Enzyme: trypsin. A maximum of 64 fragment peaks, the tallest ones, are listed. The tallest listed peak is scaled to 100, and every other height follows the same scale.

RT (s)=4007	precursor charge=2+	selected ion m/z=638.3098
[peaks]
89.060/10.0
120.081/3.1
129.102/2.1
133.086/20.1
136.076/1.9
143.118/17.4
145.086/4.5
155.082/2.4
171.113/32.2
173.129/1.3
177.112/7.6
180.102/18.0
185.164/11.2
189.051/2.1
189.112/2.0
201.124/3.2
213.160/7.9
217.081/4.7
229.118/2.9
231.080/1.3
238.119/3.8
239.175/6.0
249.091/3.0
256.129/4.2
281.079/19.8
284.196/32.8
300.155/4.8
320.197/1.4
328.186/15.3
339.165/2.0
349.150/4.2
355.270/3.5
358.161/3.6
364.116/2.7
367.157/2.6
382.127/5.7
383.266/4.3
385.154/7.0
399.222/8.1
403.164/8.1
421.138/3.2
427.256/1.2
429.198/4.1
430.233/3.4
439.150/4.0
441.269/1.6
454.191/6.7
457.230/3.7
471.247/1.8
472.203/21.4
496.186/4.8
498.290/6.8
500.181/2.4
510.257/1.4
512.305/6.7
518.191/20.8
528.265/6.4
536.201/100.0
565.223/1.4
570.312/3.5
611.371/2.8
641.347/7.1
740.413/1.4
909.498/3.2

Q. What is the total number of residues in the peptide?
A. The peptide has 12 residues.

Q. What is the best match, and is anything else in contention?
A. AVLVDLEPGTM(ox)D
Est. probability: 99%

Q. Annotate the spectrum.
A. a(2) at 143.118, int. PG at 155.082, b(2) at 171.113, int. VL-CO at 185.164, int. DL-CO at 201.124, int. VL at 213.160, y(2)-CH4SO at 217.081, int. DL at 229.118, int. TM(ox)-H2O at 231.080, int. PGT-H2O at 238.119, int. TM(ox) at 249.091, int. PGT at 256.129, y(2) at 281.079, b(3) at 284.196, int. LVD at 328.186, a(4) at 355.270, int. DLE at 358.161, y(3)-H2O at 364.116, y(3) at 382.127, b(4) at 383.266, int. PGTM(ox) at 403.164, y(4)-H2O at 421.138, int. VLVD at 427.256, y(4) at 439.150, int. LVDL at 441.269, int. VDLE at 457.230, y(5)-CH4SO at 472.203, b(5) at 498.290, y(5)-H2O at 518.191, y(5) at 536.201, b(6) at 611.371, b(7) at 740.413

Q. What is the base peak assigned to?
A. The ion y(5) gives the peak at m/z 536.201; it corresponds to the last 5 residues (PGTMD), charge 1+.

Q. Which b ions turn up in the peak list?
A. b2, b3, b4, b5, b6 and b7.